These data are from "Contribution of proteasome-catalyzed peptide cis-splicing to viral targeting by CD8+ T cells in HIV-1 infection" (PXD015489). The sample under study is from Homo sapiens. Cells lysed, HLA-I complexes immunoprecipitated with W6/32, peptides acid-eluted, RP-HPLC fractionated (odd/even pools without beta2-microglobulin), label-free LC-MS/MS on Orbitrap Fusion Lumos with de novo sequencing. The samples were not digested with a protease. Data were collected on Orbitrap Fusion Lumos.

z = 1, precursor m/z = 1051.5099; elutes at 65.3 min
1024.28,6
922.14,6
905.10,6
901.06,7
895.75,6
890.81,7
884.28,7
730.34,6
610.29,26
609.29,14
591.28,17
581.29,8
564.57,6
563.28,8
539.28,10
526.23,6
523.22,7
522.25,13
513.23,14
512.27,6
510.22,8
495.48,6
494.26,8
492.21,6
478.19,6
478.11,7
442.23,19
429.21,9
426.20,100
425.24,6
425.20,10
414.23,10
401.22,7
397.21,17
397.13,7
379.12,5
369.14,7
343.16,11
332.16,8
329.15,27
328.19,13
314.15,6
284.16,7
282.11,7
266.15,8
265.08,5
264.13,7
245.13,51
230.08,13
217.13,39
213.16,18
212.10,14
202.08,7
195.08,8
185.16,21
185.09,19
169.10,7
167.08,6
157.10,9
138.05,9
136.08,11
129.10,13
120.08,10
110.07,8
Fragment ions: y2 329.15, y3 426.20, y4 513.23, y5 610.29, b2 213.16, b3 328.19, b4 442.23, b5 539.28, b4-NH3 425.20, b5-NH3 522.25, b6-NH3 609.29, a2 185.16, a4 414.23, int SPF-H2O 314.15, int SPF 332.16, int LDN 343.16, int PSPF 429.21, immonium F 120.08, immonium Y 136.08
Call: VLDNPSPFY
Estimated confidence: secure
Other possibilities: none
Mass error: +0.4 ppm; Share of listed intensity explained: 44%; Backbone bonds with an ion: 6 of 8; Protein match: Histone chaperone ASF1A (ASF1A, Q9Y294); Position in protein: 11-19; Organism: Homo sapiens; Precursor neutral mass: 1050.503 Da